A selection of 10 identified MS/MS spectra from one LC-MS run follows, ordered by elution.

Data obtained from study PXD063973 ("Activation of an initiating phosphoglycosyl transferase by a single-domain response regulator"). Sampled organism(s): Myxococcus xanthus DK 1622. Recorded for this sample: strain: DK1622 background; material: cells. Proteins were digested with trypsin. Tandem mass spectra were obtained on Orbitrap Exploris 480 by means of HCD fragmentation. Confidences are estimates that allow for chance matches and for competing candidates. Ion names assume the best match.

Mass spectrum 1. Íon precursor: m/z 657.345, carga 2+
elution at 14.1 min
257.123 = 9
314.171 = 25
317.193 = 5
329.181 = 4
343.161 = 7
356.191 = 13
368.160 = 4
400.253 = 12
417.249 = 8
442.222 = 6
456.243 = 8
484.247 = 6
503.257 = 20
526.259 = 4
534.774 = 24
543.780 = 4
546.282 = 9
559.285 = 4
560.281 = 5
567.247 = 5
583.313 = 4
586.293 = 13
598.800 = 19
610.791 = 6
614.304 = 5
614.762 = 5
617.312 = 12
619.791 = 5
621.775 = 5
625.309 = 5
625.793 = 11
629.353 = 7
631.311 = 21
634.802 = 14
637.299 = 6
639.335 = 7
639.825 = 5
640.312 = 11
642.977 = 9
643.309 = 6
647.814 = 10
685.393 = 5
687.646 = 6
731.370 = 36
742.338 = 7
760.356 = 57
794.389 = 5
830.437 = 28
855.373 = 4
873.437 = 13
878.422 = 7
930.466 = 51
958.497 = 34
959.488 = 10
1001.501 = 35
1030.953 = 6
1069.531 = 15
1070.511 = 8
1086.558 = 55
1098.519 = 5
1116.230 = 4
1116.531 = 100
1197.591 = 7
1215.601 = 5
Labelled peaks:
y3 +LER 417.249
y4 +E 546.282
y6 +NA 731.370
y7 +V 830.437
y8 +Q 958.497
y9 +Q 1086.558
y9^2+ 543.780
b3 +VQQ 356.191
b4 +Q 484.247
b5 +V 583.313
y9-NH3 1069.531
y9-H2O^2+ 534.774
y10-NH3 1197.591
y10-H2O^2+ 598.800
internal-AEL 314.171
Candidate peptides:
- VQQQVNAELER, high, 99%

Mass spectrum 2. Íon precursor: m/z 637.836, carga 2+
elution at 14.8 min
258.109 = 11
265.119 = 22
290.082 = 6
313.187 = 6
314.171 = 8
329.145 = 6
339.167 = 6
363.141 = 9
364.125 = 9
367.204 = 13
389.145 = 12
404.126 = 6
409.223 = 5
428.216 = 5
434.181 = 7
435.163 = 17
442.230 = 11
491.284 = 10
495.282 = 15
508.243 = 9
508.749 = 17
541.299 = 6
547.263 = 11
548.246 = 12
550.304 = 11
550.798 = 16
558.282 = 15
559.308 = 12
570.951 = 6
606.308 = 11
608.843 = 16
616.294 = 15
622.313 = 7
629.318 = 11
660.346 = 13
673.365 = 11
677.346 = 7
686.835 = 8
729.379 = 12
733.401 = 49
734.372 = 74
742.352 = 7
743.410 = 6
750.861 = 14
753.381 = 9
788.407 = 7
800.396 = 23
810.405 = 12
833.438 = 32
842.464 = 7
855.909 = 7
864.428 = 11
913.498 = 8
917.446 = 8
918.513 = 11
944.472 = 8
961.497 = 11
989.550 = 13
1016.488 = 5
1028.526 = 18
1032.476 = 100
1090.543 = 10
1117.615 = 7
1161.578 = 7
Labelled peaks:
y5 491.284
y6 +D 606.308
y7 +A 677.346
y8 +G 734.372
y9 +V 833.438
y10 +Q 961.497
y11 +E 1090.543
y12 +A 1161.578
b3 +LAE 314.171
b4 +Q 442.230
b5 +V 541.299
y10-NH3 944.472
prec-NH3^2+ 629.318
internal-AEQ 329.145
internal-AEQV 428.216
Candidate peptides:
- LAEQVGADGSLSK, high, 99%

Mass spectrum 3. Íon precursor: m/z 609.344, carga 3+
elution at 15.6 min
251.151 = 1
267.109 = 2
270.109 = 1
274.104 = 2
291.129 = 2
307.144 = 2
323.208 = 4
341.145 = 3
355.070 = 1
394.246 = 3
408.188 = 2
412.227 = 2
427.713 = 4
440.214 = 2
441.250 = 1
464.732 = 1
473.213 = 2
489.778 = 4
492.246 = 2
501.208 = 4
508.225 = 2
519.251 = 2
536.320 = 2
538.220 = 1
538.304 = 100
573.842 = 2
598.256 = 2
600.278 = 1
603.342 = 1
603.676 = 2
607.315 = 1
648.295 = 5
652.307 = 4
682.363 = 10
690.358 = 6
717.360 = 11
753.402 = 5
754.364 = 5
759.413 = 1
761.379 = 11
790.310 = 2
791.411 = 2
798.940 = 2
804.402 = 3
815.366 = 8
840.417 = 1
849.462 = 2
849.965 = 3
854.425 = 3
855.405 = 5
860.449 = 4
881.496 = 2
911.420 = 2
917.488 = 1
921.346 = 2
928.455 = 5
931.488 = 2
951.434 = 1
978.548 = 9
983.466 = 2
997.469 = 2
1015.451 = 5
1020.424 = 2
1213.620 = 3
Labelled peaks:
y3 +HQK 412.227
y6 +YAL 759.413
y10 1213.620
y10^2+ 607.315
y14^2+ 798.940
y15^2+ +T 849.462
prec-H2O^3+ 603.342
prec-H2O^3+ 13C 603.676
y15^2+ 13C 849.965
Candidate peptides:
- KTAALKPEEVYALHQK, fairly high, 90%

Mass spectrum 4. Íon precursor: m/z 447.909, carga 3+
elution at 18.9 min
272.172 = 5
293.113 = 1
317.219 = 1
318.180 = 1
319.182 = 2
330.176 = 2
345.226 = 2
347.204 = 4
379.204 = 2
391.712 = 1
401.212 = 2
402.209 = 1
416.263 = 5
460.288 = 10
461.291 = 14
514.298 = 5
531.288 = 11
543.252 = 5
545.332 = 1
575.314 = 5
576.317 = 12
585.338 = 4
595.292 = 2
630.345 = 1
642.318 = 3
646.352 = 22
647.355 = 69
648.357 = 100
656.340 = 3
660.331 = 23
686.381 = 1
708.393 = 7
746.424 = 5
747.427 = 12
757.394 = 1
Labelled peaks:
y2 +PR 272.172
y3 +E 401.212
y4 +L 514.298
y5 +A 585.338
y6 +T 686.381
b5 543.252
b6 +L 656.340
b7 +T 757.394
Candidate peptides:
- VRDGDLTALEPR, fairly high, 90%

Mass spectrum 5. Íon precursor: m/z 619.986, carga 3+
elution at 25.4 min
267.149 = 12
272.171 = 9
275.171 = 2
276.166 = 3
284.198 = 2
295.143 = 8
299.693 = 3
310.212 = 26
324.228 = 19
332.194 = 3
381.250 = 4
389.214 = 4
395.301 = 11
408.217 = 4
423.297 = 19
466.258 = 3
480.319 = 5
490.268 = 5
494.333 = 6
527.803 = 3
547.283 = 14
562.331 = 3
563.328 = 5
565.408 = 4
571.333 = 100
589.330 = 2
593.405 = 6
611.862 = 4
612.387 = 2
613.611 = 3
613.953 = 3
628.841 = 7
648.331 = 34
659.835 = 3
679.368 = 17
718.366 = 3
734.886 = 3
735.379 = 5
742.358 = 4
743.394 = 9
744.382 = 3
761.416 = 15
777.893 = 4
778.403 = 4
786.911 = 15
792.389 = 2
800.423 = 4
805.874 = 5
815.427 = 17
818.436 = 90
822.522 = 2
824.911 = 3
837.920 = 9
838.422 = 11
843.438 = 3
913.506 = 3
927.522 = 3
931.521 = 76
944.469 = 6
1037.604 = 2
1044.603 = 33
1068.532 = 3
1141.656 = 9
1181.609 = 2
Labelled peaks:
y5^2+ 299.693
y9^2+ 527.803
y10^2+ +A 563.328
y11^2+ +M 628.841
y12^2+ +T 679.368
y13^2+ +Q 743.394
y14^2+ +S 786.911
y13-NH3^2+ 734.886
y14-NH3^2+ 778.403
Candidate peptides:
- GDLSQTMALEVDGRPLR, fairly high, 90%
Likely also present: VPILGITGTGGAGK/2 at m/z 620.87, with y3 275.171, b3 310.212, y4 332.194, y5 389.214, b4 423.297, b5 480.319, y7 547.283, b6 593.405, y8 648.331, y9 761.416, y10 818.436, y11 931.521, b12 1037.604, y12 1044.603, y13 1141.656

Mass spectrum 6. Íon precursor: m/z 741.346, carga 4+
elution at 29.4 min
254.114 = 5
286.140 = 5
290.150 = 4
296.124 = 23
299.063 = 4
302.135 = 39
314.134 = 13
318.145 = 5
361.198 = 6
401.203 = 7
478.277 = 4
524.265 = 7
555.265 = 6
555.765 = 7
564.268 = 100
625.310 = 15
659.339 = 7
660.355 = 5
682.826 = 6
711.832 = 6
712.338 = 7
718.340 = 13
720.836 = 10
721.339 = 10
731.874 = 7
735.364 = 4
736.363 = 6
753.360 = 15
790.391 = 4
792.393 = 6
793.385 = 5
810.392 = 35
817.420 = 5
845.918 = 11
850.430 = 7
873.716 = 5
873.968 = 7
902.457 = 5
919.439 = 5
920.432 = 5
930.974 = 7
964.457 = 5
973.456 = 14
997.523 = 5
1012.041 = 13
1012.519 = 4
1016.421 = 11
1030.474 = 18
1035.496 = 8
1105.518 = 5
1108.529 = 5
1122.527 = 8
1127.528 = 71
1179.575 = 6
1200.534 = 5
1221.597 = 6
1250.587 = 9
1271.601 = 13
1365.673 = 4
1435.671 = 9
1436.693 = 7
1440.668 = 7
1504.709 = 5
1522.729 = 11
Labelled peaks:
y2 +WR 361.198
y3 +Y 524.265
y4 +T 625.310
y5 +Q 753.360
y6 +G 810.392
y7 +Y 973.456
y8 +G 1030.474
y9 +P 1127.528
y9^2+ 564.268
y12 +PSE 1440.668
y12^2+ 720.836
b3 +SDV 302.135
b4 +V 401.203
b11 1108.529
b12 +A 1179.575
b13 +A 1250.587
b14^2+ +N 682.826
b15 +A 1435.671
b15^2+ 718.340
b16 +S 1522.729
b23^2+ 1105.518
y5-H2O 735.364
y9-H2O^2+ 555.265
y12-H2O^2+ 711.832
b16-H2O 1504.709
internal-VGE 286.140
internal-PSE-H2O 296.124
internal-PSE 314.134
internal-PGY 318.145
y9-H2O^2+ 13C 555.765
y12-H2O^2+ 13C 712.338
y12^2+ 13C 721.339
Candidate peptides:
- SDVVGEALEHAAANASPSEPGYGQTYWR, high, 99%

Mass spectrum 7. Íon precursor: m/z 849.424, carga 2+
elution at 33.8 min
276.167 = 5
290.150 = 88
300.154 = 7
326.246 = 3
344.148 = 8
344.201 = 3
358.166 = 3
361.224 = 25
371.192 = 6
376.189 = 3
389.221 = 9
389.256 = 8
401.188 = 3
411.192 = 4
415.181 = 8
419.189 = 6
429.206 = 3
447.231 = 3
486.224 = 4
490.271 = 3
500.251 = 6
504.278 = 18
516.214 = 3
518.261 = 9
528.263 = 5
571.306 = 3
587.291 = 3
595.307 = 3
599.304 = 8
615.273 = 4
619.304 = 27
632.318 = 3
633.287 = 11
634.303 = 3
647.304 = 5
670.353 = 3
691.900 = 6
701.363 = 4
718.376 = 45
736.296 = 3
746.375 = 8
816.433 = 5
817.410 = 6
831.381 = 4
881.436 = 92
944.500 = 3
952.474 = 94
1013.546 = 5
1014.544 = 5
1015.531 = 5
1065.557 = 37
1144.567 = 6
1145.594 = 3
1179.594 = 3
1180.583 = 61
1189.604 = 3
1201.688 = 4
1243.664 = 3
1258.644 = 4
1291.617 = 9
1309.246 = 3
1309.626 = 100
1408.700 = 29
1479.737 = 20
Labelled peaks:
y2 +TR 276.167
y4 +DL 504.278
y5 +D 619.304
y6 +V 718.376
y7 +Y 881.436
y8 +A 952.474
y9 +L 1065.557
y10 +D 1180.583
y11 +E 1309.626
y12 +V 1408.700
y13 +A 1479.737
b3 +FAA 290.150
b4 +V 389.221
b5 +E 518.261
b6 +D 633.287
b7 +L 746.375
b8 +A 817.410
y11-H2O 1291.617
b5-H2O 500.251
b6-H2O 615.273
a4 361.224
internal-AVE 300.154
internal-VED 344.148
internal-AAVE 371.192
internal-AVED 415.181
Candidate peptides:
- FAAVEDLAYVDDLTR, high, 99%

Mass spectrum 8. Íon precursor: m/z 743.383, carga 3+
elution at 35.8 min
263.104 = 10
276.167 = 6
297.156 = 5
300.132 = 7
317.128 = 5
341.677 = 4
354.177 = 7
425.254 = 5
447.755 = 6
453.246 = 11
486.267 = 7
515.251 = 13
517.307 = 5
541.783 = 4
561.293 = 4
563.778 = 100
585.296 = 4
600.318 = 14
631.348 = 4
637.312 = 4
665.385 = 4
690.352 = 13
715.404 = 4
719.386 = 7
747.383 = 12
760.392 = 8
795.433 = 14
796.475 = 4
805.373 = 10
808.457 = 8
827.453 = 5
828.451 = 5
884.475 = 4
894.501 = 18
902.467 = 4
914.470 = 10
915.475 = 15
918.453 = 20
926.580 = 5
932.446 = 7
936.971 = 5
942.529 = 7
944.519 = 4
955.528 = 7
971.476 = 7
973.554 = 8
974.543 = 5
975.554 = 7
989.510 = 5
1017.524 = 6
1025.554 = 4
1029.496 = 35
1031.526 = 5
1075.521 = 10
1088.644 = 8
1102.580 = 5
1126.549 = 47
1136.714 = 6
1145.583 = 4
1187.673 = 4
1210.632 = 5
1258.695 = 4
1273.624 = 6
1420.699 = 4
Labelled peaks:
y7 760.392
y9 +GD 932.446
y10 +P 1029.496
y10^2+ 515.251
y11 +P 1126.549
y11^2+ 563.778
y12 +F 1273.624
y12^2+ 637.312
y13 +F 1420.699
y19^2+ 936.971
b9 808.457
b10 +F 955.528
b11 +F 1102.580
internal-PAGA 297.156
internal-PAGAG 354.177
internal-PAGAGV 453.246
Candidate peptides:
- ELIPAGAGVFFPPGDSQALADR, fairly high, 90%
Likely also present: AREDLPLVMGQVLDEGLDTR/3 at m/z 743.05, with y2 276.167, b5 585.296, b7 795.433, y7 805.373, b8 894.501, y8 918.453, y9 1017.524, y10 1145.583, b11 1210.632

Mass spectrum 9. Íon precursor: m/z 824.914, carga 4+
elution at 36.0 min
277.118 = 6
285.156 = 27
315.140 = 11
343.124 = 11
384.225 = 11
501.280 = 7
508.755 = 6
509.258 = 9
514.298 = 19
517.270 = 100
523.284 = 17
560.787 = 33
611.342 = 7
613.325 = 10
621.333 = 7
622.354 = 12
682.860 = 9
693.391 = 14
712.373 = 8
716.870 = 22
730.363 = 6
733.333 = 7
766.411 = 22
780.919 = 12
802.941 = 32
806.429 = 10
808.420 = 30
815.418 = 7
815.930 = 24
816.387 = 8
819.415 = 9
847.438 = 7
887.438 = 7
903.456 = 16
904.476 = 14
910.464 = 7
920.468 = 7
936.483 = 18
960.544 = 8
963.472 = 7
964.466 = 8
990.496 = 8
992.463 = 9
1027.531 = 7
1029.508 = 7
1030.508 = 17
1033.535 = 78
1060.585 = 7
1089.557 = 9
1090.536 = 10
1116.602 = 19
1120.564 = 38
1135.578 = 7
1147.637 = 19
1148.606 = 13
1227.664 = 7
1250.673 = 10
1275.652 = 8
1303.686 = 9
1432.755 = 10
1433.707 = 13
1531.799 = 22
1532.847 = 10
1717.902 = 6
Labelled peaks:
y5 523.284
y6 +V 622.354
y7 +A 693.391
y8 +D 808.420
y9 +Q 936.483
y10 +P 1033.535
y10^2+ 517.270
y11 +S 1120.564
y11^2+ 560.787
y24^2+ 1275.652
b3 +VGQ 285.156
b4 +V 384.225
b9 990.496
b12 +LSL 1303.686
b13 +E 1432.755
b13^2+ 716.870
b14 +V 1531.799
b14^2+ 766.411
b15 +W 1717.902
y10-NH3^2+ 508.755
b19-H2O^2+ 1030.508
Candidate peptides:
- VGQVTDFDKLSLEVWTDGSVSPQDAVAYAAK, high, 99%

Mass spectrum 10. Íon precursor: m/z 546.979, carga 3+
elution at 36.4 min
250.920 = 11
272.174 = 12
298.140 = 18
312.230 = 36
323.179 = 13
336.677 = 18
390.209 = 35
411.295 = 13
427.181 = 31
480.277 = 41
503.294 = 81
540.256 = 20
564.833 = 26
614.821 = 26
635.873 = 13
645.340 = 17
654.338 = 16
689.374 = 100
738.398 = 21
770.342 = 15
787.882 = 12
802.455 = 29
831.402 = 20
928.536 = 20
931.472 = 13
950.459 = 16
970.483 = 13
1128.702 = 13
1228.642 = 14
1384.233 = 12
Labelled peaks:
y3 +NTR 390.209
y4 +L 503.294
y5 +W 689.374
y6 +L 802.455
y10 1228.642
y10^2+ 614.821
b3 +IVV 312.230
b4 +V 411.295
y5-NH3^2+ 336.677
internal-PAE 298.140
internal-PAEE 427.181
Candidate peptides:
- IVVVPAEELWLNTR, fairly high, 90%